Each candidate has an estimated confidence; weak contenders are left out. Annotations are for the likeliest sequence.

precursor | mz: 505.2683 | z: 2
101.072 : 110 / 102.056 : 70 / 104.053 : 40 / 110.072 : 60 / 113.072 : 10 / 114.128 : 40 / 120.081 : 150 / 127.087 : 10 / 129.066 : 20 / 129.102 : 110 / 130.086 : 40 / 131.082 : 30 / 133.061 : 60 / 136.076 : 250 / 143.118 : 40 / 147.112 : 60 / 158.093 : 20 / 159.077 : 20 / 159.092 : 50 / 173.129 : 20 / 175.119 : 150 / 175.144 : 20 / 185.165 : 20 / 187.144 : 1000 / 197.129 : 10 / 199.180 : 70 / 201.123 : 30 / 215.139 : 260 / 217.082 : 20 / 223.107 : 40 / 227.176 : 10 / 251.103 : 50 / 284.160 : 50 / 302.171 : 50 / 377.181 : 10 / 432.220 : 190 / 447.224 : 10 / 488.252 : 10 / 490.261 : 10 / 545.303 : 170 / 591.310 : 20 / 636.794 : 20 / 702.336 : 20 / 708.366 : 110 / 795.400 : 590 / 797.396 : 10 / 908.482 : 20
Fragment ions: 175.119 = y1 | 432.220 = y4 | 545.303 = y5 | 708.366 = y6 | 795.400 = y7 | 908.482 = y8 | 215.139 = b2 | 302.171 = b3 | 158.093 = y1-NH3 | 197.129 = b2-H2O | 284.160 = b3-H2O | 447.224 = b4-H2O | 187.144 = a2 | 101.072 = internal-GA-CO | 129.066 = internal-GA | 173.129 = internal-LS-CO | 201.123 = internal-LS | 223.107 = internal-SY-CO | 251.103 = internal-SY | 102.056 = immonium E | 136.076 = immonium Y
Sequence: TLSYLGAER
Match probability: 0.99
Modifications: none
Theoretical neutral mass: 1008.5240 Da
Mass error: -1.9 ppm
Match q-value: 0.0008
Neutral mass: 1008.522 Da
Peptide ends: one end was not made by the enzyme
Stretches of unproven order: G6-E8

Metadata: Peptides were produced with trypsin as the protease. The measurements were made on Q Exactive.